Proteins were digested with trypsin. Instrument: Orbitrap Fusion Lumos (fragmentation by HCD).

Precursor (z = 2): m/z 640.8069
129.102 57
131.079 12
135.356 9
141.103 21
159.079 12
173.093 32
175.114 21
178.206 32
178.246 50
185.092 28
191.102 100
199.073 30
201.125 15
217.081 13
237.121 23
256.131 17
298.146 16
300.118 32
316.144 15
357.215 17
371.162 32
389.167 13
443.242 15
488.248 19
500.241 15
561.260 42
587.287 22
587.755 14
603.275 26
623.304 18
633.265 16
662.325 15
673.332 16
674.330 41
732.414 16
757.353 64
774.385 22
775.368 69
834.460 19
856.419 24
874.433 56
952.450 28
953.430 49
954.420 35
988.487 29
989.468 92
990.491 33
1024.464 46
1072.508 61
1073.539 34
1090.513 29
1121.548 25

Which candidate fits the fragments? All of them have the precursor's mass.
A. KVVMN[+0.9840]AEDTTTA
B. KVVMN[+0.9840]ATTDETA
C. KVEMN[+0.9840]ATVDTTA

Choose C, KVEMN[+0.9840]ATVDTTA. Matches (b and y ions) = 3 for A, 2 for B and 9 for C.

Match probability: 95%
Assigned peaks: 191.102 -> y2, 989.468 -> b9, 775.368 -> b7, 757.353 -> b7-H2O, 1072.508 -> b10-H2O, 874.433 -> b8, 674.330 -> b6, 173.093 -> y2-H2O, 199.073 -> int(DT-H2O), 1090.513 -> b10, 603.275 -> b5, 856.419 -> b8-H2O, 587.287 -> b11-H2O++, 488.248 -> b4, 357.215 -> b3, 201.125 -> int(TV), 389.167 -> y4-H2O, 217.081 -> int(DT)